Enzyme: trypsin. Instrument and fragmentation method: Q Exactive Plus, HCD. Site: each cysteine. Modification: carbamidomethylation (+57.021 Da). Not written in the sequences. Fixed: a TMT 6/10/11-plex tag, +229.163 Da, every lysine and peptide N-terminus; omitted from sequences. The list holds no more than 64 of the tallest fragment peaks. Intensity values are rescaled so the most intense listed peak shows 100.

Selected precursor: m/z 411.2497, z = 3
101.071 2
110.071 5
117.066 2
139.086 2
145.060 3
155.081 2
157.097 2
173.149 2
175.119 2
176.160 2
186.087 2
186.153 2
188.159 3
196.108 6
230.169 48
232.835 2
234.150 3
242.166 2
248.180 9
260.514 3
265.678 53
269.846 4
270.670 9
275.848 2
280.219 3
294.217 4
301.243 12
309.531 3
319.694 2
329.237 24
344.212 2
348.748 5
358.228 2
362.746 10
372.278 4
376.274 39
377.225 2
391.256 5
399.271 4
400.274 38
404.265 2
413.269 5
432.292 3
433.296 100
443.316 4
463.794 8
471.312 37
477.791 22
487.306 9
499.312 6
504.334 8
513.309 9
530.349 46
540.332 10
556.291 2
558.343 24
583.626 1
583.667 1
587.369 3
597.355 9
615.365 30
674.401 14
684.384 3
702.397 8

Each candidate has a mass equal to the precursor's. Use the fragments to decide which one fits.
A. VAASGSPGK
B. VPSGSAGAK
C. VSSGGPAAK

Answer: A (VAASGSPGK).

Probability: 99%
Peaks accounted for: int SG-CO 117.07, int SG 145.06, int PG 155.08, intact tag 230.17, y3++ 265.68, a1 301.24, b1 329.24, a2 372.28, y1 376.27, b2 400.27, y2 433.30, a3 443.32, b3 471.31, y3 530.35, b4-H2O 540.33, b4 558.34, a5 587.37, b5-H2O 597.36, b5 615.37, y5 674.40, b6-H2O 684.38, b6 702.40